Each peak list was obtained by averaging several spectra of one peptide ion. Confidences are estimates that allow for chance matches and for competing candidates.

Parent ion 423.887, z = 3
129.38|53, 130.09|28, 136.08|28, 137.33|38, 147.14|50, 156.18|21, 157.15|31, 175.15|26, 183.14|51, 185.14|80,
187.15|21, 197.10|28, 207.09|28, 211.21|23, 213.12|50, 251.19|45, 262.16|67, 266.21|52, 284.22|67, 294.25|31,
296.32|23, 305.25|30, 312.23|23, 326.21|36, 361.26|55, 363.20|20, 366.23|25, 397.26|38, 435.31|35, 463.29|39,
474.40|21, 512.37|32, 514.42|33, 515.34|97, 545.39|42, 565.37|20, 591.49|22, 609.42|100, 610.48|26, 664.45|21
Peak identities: 130.09 = y1-17, 147.14 = y1, 185.14 = a2, 213.12 = b2, 266.21 = y2-18, 284.22 = y2, 296.32 = y5-18^2, 305.25 = y5^2, 326.21 = b3, 397.26 = y3, 512.37 = y4, 609.42 = y5, 610.48 = y5 isotope
Assignment: DPITSFPDLHK (high, 99%)
Formula: C58H88N14O18 | Calculated mass: 1268.6401 Da | Explained intensity: 39%

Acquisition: Sampled organism(s): Zea mays. Fragmented using HCD. Expect fragment mass errors of up to 0.5 m/z.